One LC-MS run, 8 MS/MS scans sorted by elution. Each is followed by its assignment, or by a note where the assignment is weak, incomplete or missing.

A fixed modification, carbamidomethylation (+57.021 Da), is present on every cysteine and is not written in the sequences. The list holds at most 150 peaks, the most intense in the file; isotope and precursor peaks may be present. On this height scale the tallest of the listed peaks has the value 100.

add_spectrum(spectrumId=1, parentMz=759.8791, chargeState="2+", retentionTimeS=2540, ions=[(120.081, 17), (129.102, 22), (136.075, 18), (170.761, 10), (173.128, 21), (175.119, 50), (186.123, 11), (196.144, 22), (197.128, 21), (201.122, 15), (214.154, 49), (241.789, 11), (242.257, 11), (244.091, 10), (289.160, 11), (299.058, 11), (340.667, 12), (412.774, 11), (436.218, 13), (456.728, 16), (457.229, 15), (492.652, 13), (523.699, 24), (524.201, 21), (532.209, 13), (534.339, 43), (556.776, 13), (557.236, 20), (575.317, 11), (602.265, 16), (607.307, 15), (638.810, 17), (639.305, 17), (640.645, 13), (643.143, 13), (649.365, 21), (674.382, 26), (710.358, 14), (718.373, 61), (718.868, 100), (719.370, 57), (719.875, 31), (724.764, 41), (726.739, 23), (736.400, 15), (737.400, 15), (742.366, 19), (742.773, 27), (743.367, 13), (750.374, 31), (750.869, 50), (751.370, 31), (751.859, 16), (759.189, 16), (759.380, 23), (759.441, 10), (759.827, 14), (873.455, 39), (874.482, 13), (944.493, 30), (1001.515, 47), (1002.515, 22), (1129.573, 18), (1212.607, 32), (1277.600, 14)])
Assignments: y1 +R (175.12) | y4 +FIV (534.34) | y5 +D (649.37) | y6 +S (736.40) | y7 +H (873.46) | y8 +A (944.49) | y9 +G (1001.52) | y10 +Q (1129.57) | y11++ +M[+15.9949] (638.81) | y10-NH3++ (556.78) | y11-CH4SO (1212.61) | b5-NH3 (557.24) | a2 (214.15) | parent-H2O++ (750.37) | parent-NH3++ (750.87) | parent++ (759.38) | imm. F (120.08) | y11++ isotope (639.31) | y6 isotope (737.40) | parent-NH3++ isotope (751.37) | y9 isotope (1002.52)
Plausible peptides:
* QIM[+15.9949]QGAHSDFIVR at M+1 - very high
Explained intensity: 40%; Protein match: cGMP-dependent protein kinase 1 (PRKG1, Q13976)

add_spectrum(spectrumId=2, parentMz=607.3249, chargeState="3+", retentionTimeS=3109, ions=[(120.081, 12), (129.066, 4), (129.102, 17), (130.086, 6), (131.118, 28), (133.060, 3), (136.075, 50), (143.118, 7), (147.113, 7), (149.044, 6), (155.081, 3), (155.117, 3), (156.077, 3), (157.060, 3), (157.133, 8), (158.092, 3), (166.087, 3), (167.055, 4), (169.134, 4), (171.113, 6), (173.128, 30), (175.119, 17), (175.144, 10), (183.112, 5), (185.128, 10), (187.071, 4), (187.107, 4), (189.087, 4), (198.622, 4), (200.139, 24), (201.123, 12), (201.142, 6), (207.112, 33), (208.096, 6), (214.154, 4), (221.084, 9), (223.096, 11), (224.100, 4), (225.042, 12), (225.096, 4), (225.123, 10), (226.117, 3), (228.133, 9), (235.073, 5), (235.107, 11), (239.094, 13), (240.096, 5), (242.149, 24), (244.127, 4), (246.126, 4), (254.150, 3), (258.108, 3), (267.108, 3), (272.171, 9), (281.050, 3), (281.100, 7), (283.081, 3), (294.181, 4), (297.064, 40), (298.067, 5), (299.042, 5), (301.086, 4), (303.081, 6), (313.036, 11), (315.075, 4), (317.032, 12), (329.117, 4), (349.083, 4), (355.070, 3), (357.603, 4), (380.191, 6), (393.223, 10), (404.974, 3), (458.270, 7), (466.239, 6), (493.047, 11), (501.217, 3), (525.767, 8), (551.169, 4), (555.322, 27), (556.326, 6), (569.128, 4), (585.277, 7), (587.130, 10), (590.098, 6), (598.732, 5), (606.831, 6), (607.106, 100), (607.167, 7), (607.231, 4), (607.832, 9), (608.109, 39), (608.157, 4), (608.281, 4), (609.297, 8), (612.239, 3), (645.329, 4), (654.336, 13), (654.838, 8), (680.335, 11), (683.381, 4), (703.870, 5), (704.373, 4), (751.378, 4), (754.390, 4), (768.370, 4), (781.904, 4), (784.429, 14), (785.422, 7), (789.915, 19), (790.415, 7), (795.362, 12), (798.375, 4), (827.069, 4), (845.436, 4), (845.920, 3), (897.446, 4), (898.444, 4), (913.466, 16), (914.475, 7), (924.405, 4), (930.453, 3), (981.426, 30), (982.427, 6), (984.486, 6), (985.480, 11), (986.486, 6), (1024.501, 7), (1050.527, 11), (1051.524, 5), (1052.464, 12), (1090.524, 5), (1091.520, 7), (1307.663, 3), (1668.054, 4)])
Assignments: y1 +R (175.12) | y4 +PSV (458.27) | y5 +P (555.32) | y6 +Q (683.38) | y7 +T (784.43) | y8 +E (913.47) | y9 +H (1050.53) | y9++ (525.77) | y12 +SGL (1307.66) | y12++ (654.34) | y13++ +V (703.87) | y14++ +T (754.39) | y15++ +A (789.92) | b2 +LQ (242.15) | y1-NH3 (158.09) | y12-H2O++ (645.33) | y16-NH3++ (845.44) | b2-NH3 (225.12) | a2 (214.15) | int. VSG-H2O (226.12) | int. VSG (244.13) | int. LHE (380.19) | y5 isotope (556.33) | y12++ isotope (654.84) | y13++ isotope (704.37) | y15++ isotope (790.42) | y8 isotope (914.48) | y9 isotope (1051.52)
Plausible peptides:
* LQATVSGLHETQPPSVR - very high
Explained intensity: 20%; Protein match: Importin-9 (IPO9, Q96P70)

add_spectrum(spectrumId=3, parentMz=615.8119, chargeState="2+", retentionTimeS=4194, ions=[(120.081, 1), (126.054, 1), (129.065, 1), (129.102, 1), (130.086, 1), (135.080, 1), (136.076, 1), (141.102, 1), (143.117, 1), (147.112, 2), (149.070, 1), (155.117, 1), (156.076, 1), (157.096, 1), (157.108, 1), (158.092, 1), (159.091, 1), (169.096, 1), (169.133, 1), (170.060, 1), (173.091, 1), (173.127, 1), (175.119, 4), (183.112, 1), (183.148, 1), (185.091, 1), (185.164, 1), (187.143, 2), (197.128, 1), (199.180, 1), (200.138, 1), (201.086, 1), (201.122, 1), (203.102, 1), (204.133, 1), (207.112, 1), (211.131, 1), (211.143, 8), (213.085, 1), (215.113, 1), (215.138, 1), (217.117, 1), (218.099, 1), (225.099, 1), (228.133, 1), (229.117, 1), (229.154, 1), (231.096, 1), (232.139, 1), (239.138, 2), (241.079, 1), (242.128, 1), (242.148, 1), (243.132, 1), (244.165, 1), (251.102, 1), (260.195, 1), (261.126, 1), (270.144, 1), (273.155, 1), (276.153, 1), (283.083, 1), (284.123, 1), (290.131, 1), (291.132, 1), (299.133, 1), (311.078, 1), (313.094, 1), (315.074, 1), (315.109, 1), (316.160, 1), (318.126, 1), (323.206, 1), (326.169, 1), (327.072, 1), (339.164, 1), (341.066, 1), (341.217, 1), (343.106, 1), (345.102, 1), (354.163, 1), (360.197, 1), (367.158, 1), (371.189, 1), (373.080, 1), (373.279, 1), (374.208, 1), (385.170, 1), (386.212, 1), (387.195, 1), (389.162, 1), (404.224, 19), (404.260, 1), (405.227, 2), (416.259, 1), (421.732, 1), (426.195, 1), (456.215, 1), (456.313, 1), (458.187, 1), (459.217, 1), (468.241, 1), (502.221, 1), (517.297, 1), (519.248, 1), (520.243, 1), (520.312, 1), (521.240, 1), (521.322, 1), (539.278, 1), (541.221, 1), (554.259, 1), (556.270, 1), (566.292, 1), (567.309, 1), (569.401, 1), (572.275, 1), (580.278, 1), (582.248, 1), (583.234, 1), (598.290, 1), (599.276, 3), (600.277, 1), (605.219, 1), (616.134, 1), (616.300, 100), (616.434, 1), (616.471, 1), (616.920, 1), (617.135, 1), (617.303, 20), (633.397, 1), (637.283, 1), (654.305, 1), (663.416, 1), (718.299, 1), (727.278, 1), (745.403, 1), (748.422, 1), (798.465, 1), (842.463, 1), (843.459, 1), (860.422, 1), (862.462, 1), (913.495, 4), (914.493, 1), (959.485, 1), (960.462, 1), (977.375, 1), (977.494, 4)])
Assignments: y1 +K (147.11) | y2 +E (276.15) | y5 +AAV (517.30) | y7 +EV (745.40) | y8 +P (842.46) | y8++ (421.73) | y9 +A (913.50) | b2 +WM (318.13) | b3 +A (389.16) | y1-H2O (129.10) | y1-NH3 (130.09) | a2 (290.13) | imm. W (159.09) | a2 isotope (291.13) | y9 isotope (914.49)
Plausible peptides:
* WMAPEVAAVEK - moderate

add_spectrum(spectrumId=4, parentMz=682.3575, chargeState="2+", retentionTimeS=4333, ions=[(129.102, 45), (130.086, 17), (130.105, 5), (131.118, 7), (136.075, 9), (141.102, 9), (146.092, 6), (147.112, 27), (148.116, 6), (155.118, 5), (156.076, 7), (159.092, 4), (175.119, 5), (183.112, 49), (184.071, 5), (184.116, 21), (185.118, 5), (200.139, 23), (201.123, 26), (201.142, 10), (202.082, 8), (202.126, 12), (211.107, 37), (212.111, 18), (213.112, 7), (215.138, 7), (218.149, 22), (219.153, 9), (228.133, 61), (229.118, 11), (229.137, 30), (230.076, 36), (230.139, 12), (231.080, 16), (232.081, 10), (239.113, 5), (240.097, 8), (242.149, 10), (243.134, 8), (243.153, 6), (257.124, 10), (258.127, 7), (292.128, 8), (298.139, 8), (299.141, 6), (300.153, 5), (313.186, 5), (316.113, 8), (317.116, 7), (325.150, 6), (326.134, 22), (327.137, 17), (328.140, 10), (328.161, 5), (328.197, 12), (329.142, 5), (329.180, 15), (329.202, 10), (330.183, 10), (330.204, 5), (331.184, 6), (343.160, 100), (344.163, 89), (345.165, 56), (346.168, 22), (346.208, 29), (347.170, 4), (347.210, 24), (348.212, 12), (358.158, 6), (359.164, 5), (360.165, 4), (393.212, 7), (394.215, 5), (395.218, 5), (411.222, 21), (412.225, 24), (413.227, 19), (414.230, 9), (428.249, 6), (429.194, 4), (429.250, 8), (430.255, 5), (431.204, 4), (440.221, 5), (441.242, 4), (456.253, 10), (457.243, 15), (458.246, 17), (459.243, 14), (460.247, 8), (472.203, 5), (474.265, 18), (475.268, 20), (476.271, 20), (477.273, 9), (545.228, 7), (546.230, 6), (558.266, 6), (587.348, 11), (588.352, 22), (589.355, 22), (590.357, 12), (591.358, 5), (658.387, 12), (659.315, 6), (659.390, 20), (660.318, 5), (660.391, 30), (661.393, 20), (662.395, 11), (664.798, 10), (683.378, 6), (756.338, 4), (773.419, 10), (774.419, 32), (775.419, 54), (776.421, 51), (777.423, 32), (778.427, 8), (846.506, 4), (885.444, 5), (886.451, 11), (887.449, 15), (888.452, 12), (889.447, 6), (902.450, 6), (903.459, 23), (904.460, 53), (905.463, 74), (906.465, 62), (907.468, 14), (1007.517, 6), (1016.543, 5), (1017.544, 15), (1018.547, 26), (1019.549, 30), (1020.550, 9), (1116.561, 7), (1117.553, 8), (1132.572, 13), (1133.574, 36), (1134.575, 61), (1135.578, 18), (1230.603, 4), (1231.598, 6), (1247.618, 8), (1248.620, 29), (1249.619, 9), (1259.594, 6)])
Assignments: none made
Plausible peptides: no peptide assigned

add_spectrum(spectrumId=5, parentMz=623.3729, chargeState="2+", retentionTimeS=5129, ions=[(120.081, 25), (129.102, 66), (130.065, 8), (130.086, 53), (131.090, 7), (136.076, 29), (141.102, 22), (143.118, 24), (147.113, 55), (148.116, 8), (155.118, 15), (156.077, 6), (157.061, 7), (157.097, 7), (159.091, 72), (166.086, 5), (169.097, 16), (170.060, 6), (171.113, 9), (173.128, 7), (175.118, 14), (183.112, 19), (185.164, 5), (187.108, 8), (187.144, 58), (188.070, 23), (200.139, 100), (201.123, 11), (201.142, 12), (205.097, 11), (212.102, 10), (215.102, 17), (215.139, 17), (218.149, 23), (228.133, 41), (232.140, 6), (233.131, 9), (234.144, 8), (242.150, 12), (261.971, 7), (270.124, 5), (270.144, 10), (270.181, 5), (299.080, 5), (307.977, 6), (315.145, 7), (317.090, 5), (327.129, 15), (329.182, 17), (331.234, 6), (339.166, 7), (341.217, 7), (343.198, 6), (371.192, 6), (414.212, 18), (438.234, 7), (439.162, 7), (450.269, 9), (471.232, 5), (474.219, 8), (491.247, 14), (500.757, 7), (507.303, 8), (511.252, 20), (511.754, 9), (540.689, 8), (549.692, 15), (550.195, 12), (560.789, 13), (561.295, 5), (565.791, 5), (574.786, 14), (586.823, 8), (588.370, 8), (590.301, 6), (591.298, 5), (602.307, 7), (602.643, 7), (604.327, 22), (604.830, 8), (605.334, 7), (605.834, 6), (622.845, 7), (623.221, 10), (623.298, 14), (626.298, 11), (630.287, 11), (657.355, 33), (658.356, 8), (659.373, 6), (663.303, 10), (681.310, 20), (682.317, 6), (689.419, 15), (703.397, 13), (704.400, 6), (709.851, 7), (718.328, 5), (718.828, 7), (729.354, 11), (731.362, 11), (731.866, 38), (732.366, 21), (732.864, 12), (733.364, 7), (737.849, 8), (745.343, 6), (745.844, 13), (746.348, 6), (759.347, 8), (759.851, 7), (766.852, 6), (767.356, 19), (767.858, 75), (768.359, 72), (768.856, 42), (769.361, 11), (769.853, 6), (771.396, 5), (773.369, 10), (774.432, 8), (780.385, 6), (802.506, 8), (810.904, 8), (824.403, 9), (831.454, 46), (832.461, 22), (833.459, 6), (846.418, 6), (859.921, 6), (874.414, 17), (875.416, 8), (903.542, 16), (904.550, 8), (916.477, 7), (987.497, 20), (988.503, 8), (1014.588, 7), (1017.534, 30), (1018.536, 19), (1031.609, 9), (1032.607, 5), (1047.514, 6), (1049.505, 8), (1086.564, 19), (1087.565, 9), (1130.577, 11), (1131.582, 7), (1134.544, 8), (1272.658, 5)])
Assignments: y1 +K (147.11) | y5 (588.37) | y6 +T (689.42) | y7 +L (802.51) | y8 +T (903.54) | y9 +Q (1031.61) | b2 +TL (215.14) | b3 +Q (343.20) | y1-H2O (129.10) | y1-NH3 (130.09) | y9-NH3 (1014.59) | y9-H2O++ (507.30) | a2 (187.14) | y1-NH3 isotope (131.09) | y1 isotope (148.12) | y8 isotope (904.55) | y9 isotope (1032.61)
Plausible peptides:
* TLQTLTSQLLK - very high
Explained intensity: 16%; Protein match: Conserved oligomeric Golgi complex subunit 3 (COG3, Q96JB2)

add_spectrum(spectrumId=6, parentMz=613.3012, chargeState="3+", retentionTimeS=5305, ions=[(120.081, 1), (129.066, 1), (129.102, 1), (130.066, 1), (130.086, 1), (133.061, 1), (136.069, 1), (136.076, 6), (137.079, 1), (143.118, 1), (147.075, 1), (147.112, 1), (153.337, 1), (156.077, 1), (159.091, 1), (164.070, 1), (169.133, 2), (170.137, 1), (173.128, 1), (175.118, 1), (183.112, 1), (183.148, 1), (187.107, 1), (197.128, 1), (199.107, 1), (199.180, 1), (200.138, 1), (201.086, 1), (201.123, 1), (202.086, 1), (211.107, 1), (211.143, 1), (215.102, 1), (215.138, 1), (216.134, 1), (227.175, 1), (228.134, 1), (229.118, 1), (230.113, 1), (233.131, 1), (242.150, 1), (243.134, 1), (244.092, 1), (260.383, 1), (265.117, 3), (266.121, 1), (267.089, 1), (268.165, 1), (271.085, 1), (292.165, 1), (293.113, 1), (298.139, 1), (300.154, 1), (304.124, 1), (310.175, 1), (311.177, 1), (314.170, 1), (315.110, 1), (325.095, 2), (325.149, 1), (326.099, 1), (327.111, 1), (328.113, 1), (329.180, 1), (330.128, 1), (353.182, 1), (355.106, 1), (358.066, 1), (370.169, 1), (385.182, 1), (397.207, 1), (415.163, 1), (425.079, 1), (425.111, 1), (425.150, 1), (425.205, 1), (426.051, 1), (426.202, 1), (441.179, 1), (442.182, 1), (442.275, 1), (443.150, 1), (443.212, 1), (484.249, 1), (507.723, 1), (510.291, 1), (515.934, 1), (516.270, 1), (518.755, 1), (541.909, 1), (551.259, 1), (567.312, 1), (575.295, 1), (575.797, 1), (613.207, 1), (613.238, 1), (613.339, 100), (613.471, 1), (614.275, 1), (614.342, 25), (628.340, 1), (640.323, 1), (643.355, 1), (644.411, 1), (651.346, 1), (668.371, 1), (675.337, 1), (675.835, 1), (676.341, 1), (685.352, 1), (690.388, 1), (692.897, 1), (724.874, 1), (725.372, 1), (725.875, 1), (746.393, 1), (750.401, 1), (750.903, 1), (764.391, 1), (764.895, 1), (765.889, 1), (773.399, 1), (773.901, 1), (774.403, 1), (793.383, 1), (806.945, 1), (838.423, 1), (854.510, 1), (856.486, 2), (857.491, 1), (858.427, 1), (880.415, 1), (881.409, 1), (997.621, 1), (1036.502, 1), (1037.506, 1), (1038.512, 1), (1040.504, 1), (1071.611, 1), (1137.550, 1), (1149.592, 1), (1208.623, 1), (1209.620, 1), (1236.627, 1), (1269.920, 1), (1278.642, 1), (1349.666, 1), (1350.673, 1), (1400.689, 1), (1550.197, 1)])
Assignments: none made
Plausible peptides: unassigned

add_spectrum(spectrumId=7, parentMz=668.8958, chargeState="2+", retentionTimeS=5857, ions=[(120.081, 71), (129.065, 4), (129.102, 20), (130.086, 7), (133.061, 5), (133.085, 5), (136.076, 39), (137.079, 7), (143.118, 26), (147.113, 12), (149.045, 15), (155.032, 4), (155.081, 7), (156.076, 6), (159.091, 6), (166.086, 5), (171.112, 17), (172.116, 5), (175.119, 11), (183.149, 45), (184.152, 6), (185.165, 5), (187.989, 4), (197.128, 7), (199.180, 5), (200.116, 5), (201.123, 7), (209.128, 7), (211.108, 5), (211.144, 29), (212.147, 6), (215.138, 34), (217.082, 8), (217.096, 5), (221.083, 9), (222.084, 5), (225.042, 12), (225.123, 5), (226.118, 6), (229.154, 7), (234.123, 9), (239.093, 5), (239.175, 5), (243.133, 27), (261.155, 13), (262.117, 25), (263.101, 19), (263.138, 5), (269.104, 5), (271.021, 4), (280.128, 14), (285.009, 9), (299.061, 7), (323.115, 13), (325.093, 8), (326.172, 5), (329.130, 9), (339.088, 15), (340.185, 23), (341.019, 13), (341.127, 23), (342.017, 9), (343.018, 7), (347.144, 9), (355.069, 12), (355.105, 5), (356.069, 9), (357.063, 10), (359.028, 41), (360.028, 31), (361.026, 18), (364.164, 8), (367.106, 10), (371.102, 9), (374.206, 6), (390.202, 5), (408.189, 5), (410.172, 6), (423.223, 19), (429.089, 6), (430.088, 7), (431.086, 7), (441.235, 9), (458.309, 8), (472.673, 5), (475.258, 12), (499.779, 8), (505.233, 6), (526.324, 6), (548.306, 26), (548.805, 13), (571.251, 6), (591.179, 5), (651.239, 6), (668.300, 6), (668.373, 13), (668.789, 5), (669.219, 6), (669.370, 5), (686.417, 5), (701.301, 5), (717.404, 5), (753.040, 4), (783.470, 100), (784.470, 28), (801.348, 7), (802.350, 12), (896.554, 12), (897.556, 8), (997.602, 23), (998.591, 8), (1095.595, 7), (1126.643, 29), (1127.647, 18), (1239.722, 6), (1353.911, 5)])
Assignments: y1 +R (175.12) | y4 +GLI (458.31) | y6 +VE (686.42) | y7 +P (783.47) | y8 +L (896.55) | y9 +T (997.60) | y10 +E (1126.64) | y11 +L (1239.72) | b2 +PL (211.14) | b3 +E (340.19) | b4 +T (441.24) | b4-H2O (423.22) | a2 (183.15) | int. PVE (326.17) | a2 isotope (184.15) | b2 isotope (212.15) | y7 isotope (784.47) | y8 isotope (897.56) | y10 isotope (1127.65)
Plausible peptides:
* PLETLPVEGLIR - very high
Explained intensity: 28%; Protein match: Cytoplasmic dynein 1 heavy chain 1 (DYNC1H1, Q14204)

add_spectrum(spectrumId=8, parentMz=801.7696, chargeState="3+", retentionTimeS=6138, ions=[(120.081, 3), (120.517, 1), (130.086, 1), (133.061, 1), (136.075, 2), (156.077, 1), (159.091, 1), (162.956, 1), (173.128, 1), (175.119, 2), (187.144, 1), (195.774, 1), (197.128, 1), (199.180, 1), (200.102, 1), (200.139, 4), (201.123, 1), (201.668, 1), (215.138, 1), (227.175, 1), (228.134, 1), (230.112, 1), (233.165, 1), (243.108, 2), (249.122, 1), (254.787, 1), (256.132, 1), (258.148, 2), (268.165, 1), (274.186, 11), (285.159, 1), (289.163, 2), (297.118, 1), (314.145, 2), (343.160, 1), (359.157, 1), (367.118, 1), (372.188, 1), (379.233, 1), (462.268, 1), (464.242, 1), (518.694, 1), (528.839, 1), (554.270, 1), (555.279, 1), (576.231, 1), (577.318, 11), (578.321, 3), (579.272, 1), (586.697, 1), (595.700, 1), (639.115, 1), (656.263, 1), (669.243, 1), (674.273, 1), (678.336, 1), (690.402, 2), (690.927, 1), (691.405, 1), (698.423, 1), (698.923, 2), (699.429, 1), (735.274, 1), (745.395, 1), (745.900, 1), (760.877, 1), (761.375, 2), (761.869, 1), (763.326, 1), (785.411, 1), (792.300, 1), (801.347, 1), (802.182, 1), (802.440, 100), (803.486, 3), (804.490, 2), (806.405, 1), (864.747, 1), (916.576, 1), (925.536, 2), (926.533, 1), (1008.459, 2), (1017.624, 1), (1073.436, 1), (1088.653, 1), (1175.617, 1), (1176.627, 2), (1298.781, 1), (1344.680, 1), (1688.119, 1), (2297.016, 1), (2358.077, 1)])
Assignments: y1 +R (175.12) | y5 (577.32) | y5++ (289.16) | y6 +I (690.40) | y7 +L (803.49) | y8 +I (916.58) | y9 +T (1017.62) | y10 +A (1088.65) | y12 +PL (1298.78) | y13++ +P (698.42) | b2 +FT (249.12) | b9 (1008.46) | int. TQE (359.16) | int. PPLA (379.23) | imm. F (120.08) | y5 isotope (578.32) | y6 isotope (691.41) | y13++ isotope (698.92) | y13++ 2nd isotope (699.43) | y7 isotope (804.49)
Plausible peptides:
* FTTQELSSNPPLATILIPPHAR - high
Explained intensity: 19%; Protein match: Glycogen synthase kinase-3 beta (GSK3B, P49841)

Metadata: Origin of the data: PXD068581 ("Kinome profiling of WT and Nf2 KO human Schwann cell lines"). Organism: Homo sapiens. Kinome profiling of an immortalized human Schwann cell line (02.3 2lambda) comparing a control line with three NF2 knockout clones generated by CRISPR-Cas9, to find kinases altered by NF2 loss in schwannoma models. Kinases were enriched by multiplexed inhibitor beads and measured by LC-MS/MS. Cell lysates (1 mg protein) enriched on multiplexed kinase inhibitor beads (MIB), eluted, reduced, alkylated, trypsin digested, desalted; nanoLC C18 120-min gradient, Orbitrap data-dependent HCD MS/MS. Conditions of this sample: strain: hTERT ipn02.3 2lambda Schwann cell line; material: cultured Schwann cells; genotype: NF2 knockout; clone: NF2 knockout clone 3; medium: DMEM with 10% fetal bovine serum; extract: multiplexed kinase inhibitor bead (MIB) enrichment. Cleaved with trypsin. The peptide ions were fragmented by HCD; the mass spectrometer was Q Exactive HF.